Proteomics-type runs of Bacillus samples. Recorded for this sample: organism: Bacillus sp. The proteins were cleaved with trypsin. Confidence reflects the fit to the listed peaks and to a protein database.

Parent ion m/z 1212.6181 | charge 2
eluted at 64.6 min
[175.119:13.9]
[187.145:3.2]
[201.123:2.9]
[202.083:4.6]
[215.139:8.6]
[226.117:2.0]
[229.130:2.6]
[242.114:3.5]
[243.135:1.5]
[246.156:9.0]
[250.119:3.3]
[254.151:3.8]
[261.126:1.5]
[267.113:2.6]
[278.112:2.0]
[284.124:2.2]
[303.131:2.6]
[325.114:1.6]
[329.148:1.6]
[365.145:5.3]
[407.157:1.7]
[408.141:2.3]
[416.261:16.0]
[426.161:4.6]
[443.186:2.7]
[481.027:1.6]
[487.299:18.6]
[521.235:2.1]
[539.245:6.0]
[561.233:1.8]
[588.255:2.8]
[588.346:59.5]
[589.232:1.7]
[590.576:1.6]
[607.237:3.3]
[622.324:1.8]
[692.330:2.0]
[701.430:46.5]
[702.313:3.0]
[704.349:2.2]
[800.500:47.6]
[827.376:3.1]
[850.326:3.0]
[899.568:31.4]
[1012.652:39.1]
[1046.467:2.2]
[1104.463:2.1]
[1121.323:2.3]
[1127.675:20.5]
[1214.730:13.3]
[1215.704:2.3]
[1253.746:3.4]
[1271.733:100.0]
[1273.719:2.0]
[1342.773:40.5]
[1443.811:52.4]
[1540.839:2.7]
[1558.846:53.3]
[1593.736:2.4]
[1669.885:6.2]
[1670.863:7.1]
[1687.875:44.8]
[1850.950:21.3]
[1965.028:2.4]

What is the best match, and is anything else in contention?
* ITGTSNYEDTAGSDIVVITAGIAR (99%)

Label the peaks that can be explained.
| m/z | ion |
|---|---|
| 175.119 | y1 |
| 187.145 | a2 |
| 202.083 | internal SN |
| 215.139 | b2 |
| 229.130 | y2-NH3 |
| 246.156 | y2 |
| 250.119 | internal NY-CO |
| 254.151 | b3-H2O |
| 278.112 | internal NY |
| 303.131 | internal TSN |
| 365.145 | internal SNY |
| 407.157 | internal NYE |
| 408.141 | internal YED |
| 416.261 | y4 |
| 487.299 | y5 |
| 588.346 | y6 |
| 701.430 | y7 |
| 800.500 | y8 |
| 899.568 | y9 |
| 1012.652 | y10 |
| 1127.675 | y11 |
| 1271.733 | y13 |
| 1342.773 | y14 |
| 1443.811 | y15 |
| 1540.839 | y16-H2O |
| 1558.846 | y16 |
| 1669.885 | y17-H2O |
| 1670.863 | y17-NH3 |
| 1687.875 | y17 |
| 1850.950 | y18 |

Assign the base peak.
m/z: 1271.733 | Ion: y13 | Description: the last 13 residues (GSDIVVITAGIAR), charge 1+

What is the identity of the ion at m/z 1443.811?
m/z: 1443.811 | Ion: y15 | Description: the last 15 residues (TAGSDIVVITAGIAR), charge 1+

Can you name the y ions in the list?
y1, y2, y4, y5, y6, y7, y8, y9, y10, y11, y13, y14, y15, y16, y17 and y18.